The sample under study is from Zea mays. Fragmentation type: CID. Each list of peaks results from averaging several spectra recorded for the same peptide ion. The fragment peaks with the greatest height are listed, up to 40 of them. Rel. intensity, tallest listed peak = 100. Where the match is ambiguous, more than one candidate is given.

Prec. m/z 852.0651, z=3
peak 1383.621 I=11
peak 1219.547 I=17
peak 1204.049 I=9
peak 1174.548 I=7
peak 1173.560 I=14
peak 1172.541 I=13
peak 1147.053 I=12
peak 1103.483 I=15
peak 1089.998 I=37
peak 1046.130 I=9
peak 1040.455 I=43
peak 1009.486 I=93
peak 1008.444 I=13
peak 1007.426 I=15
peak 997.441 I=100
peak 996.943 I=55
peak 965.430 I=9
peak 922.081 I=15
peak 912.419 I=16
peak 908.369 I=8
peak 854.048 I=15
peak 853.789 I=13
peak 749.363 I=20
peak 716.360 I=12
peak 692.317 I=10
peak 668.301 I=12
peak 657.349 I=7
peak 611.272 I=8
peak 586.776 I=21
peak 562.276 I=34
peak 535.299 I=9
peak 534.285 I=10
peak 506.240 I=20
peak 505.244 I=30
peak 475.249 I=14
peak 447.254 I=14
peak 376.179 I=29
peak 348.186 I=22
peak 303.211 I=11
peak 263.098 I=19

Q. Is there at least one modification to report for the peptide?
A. Yes, it carries deamidation on N2.

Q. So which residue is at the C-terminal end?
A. Arginine (R).

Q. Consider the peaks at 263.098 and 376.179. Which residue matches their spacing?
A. The step is 113.081; leucine or isoleucine (L/I) has residue mass 113.084 and matches it.

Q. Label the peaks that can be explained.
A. y2 303.211, y6 749.363, y7 912.419, y8 1009.486, y8++ 505.244, y9 1172.541, y9++ 586.776, y10++ 668.301, y17++ 996.943, y18++ 1040.455, y19++ 1089.998, y21++ 1204.049, b2 263.098, b3 376.179, b4 475.249, b5 562.276, b7 716.360, b12 1219.547, a3 348.186, a4 447.254, a5 534.285, y17++ iso1 997.441, y9 iso1 1173.560, y9 iso2 1174.548

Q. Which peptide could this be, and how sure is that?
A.
1. FN(deam)IVSPGADMSVYYPYTETDKR	99%

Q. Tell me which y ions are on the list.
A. y2, y6, y7, y8, y9, y10, y17, y18, y19 and y21.

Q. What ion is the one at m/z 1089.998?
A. m/z 1089.998 = y19++; the last 19 residues (VSPGADMSVYYPYTETDKR), charge 2+.

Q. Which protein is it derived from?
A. Sucrose synthase 1 (SH-1, P04712), residues 516 to 537.

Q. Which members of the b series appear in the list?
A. b2, b3, b4, b5, b7 and b12.